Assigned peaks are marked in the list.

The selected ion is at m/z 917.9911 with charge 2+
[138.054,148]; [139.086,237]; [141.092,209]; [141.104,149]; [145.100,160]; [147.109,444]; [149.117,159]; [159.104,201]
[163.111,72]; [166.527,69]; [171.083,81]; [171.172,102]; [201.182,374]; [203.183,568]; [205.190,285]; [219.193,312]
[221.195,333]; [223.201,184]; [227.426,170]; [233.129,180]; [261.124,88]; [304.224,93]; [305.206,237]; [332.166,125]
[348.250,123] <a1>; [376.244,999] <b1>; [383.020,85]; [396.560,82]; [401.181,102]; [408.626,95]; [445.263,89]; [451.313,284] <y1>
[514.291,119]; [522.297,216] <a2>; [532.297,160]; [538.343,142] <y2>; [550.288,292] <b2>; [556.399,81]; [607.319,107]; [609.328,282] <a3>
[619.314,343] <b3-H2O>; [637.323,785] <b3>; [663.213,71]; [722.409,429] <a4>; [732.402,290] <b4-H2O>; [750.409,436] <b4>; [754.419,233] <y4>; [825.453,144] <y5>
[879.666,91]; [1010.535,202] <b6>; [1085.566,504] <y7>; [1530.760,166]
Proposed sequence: [+304.2054]-AC[+71.0371]SLPYASESK[+304.2054]
Reliability: probable
PTMs: an iTRAQ 8-plex tag on the N-terminus, propionamide on C2 and an iTRAQ 8-plex tag on K11
Matched intensity: 48%
Backbone bonds with an ion: 8 of 10
Source protein: Fibulin-1 (FBLN1, A0A452F2R0)
Protein positions: 56-66
Taxon: Capra hircus
Stretches of unproven order: P5-Y6, S8-E9

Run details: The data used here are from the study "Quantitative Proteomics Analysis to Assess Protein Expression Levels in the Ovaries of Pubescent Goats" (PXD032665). Taxonomy: Capra hircus. Conditions of this sample: strain: Anhui white goat; material: ovary; itraq mix: prepubertal and pubertal ovaries. Proteins were cut into peptides with trypsin. Data were collected on Q Exactive HF.